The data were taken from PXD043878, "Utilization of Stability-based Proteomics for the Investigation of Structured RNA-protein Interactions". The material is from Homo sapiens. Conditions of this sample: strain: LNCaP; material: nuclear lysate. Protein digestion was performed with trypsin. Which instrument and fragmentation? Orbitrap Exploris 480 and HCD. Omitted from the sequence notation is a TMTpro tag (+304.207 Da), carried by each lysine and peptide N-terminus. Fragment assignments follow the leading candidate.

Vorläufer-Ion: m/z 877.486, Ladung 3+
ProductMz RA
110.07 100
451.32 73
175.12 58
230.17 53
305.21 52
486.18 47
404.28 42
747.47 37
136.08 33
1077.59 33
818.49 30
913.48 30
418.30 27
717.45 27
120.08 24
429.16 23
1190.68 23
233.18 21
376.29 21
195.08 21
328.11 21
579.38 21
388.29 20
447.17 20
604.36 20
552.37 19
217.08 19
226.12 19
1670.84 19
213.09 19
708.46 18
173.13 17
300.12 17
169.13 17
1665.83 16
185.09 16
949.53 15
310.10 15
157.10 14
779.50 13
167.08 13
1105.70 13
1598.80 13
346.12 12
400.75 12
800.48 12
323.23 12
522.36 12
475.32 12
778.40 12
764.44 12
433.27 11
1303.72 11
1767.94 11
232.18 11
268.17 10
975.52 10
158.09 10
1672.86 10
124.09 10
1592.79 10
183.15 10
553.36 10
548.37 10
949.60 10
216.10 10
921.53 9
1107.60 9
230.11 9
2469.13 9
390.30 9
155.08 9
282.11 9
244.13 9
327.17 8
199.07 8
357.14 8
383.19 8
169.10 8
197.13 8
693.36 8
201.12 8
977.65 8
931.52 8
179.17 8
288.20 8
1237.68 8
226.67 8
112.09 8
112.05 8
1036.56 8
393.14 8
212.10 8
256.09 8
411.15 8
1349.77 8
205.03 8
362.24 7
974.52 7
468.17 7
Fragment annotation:
  451.32 y1
  522.36 y2
  579.38 y3
  747.47 y5
  921.53 y7
  1036.56 y8
  1107.60 y9
  1303.72 y11
  418.30 b1
  475.32 b2
  604.36 b3
  717.45 b4
  818.49 b5
  949.53 b6
  1077.59 b7
  1190.68 b8
  800.48 b5-H2O
  931.52 b6-H2O
  390.30 a1
  226.12 internal-PAG
  268.17 internal-PVA
  383.19 internal-PVAD
  110.07 immonium H
  305.21 cleaved tag
Putative peptide: LGELTMQLHPVADSSPAGAK [near certain, 99%]
Formula: C103[13C]14H194N26[15N]4O35S | Monoisotopic mass: 2629.4395 Da | Matched intensity: 35% | Backbone bonds with an ion: 16 of 19 | Protein match: BPTF-associated chromatin complex component 1 (BACC1, Q8IXM2) | Location: 22-41 | Precursor neutral mass: 2629.436 Da